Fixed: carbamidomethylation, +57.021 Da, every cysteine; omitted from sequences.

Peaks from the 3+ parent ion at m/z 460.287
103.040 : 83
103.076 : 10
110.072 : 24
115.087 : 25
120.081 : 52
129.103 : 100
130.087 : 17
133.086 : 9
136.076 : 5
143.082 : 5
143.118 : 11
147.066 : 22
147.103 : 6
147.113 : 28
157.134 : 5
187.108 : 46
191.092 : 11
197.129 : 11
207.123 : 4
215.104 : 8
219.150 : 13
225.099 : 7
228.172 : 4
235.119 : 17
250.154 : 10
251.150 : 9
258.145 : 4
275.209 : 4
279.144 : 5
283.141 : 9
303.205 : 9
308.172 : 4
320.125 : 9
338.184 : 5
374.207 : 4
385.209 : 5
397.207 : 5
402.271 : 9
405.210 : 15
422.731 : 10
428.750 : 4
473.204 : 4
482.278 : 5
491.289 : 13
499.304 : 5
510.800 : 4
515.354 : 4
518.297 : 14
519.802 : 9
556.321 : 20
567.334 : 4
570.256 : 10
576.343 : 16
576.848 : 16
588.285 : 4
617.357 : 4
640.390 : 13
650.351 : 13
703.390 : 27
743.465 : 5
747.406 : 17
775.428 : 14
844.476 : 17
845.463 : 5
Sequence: VKLGHTDILVGVK, probability 99%
From protein: Exosome complex component RRP42 (EXOSC7, Q15024)
Organism: Homo sapiens
Measured neutral mass: 1377.839 Da
Assigned peaks:
129.103  y1-H2O
147.113  y1
110.072  imm. H
130.087  y1-NH3
576.848  y11++ M+1
576.343  y11++
640.390  y12++
491.289  y9++
402.271  y4
303.205  y3
519.802  y10++
743.465  y7
482.278  y9-H2O++
228.172  b2
515.354  y5
510.800  y10-H2O++
567.334  b11++

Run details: Source organism: Homo sapiens. Experimental condition: treatment: SP1 motif DNA; method: label-free; reduction/alkylation: DTT and iodoacetamide. The proteins were cleaved with trypsin. Acquired with HCD fragmentation.